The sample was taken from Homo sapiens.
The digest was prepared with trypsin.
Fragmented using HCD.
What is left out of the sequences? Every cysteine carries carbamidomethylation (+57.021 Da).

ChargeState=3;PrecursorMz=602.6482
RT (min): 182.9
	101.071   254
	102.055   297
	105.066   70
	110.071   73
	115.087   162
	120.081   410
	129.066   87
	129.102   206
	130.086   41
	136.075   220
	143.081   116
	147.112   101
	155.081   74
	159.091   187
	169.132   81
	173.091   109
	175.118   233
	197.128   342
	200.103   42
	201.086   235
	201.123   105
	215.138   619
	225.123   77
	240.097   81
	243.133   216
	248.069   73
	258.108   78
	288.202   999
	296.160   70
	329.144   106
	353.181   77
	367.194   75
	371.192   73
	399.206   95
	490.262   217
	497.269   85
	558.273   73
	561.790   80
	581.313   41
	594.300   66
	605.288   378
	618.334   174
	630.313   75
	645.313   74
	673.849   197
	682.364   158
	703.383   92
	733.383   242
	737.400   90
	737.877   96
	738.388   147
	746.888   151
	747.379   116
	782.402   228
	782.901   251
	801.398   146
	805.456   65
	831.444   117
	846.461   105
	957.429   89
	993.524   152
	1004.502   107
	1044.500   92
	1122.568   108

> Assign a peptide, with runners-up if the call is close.
ELAEQLEFIKN[Deamidated]SDIR [0.99]

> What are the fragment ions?
175.118: y1 +R | 288.202: y2 +I | 490.262: y4 +SD | 605.288: y5 +N[Deamidated] | 733.383: y6 +K | 367.194: y6^2+ | 846.461: y7 +I | 993.524: y8 +F | 497.269: y8^2+ | 1122.568: y9 +E | 561.790: y9^2+ | 618.334: y10^2+ +L | 682.364: y11^2+ +Q | 746.888: y12^2+ +E | 782.402: y13^2+ +A | 243.133: b2 +EL | 673.849: y11-17^2+ | 737.877: y12-18^2+ | 225.123: b2-18 | 296.160: b3-18 | 102.055: a1 | 215.138: a2 | 173.091: int. AE-28 | 201.086: int. AE | 240.097: int. EQ-18 | 258.108: int. EQ | 329.144: int. AEQ | 353.181: int. EQL-18 | 371.192: int. EQL | 101.071: imm(Q) | 120.081: imm(F) | 782.901: y13^2+ iso1

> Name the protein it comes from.
Laminin subunit beta-1 (LAMB1, P07942), residues 1301 to 1315.

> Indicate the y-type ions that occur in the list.
y1, y2, y4, y5, y6, y7, y8, y9, y10, y11, y12 and y13.